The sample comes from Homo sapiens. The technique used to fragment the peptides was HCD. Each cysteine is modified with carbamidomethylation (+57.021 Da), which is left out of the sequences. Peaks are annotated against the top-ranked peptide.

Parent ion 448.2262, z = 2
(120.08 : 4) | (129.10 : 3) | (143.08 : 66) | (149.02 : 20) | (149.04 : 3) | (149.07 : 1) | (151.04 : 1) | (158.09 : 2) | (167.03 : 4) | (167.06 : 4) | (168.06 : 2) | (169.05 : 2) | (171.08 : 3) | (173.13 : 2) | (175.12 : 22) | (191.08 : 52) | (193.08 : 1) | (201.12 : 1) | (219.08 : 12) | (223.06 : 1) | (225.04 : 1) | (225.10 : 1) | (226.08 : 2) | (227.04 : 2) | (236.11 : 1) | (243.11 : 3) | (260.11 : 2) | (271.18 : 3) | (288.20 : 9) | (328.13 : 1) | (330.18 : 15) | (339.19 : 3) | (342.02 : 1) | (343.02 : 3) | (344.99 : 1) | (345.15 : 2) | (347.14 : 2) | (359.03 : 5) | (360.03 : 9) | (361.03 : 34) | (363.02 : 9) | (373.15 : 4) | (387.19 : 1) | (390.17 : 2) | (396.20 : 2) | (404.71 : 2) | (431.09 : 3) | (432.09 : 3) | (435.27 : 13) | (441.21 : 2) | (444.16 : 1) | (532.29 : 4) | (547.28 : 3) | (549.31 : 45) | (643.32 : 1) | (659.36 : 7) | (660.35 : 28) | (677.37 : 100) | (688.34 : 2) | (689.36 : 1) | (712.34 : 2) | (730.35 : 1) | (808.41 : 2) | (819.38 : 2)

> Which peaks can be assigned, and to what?
- 120.08: immonium F
- 158.09: y1-NH3+
- 175.12: y1+
- 191.08: a2+
- 219.08: b2+
- 243.11: int. QN
- 260.11: int. MQ
- 271.18: y2-NH3+
- 288.20: y2+
- 339.19: y5++
- 347.14: b3+
- 396.20: y6-NH3++
- 404.71: y6++
- 435.27: y3+
- 444.16: b4-NH3+
- 532.29: y4-NH3+
- 549.31: y4+
- 660.35: y5-NH3+
- 677.37: y5+
- 808.41: y6+

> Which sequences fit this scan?
SMQNFLR
Posterior probability: 99%
Alternative assignments: none close

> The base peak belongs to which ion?
The signal at m/z 677.37 is annotated y5+: the last 5 residues (QNFLR), charge 1+.

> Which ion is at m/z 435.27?
The peak at m/z 435.27 is assigned to y3+, which represents the last 3 residues (FLR), charge 1+.

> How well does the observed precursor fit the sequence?
The calculated value is m/z 448.2264, and the resulting error is -0.4 ppm.